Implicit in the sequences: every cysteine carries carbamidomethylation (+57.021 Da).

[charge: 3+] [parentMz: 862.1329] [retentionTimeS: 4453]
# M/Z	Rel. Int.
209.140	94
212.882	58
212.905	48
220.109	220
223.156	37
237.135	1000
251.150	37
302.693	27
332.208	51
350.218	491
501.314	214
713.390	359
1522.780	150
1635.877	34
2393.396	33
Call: VHLPDVTSRPVAVVGTGADPDAAALR
P(correct): 0.60
Observed mass: 2583.377 Da
Assignments: {"501.314": "y5+", "713.390": "y7+", "237.135": "b2+", "350.218": "b3+", "332.208": "b3-H2O+", "209.140": "a2+", "223.156": "internal-HL-CO", "251.150": "internal-HL"}

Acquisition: The sample derives from Microbacterium sp. LEw-1055. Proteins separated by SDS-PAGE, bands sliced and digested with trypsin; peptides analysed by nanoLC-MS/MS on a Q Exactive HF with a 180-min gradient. Conditions of this sample: strain: Viu22. enzyme=trypsin. Instrument used: Q Exactive HF.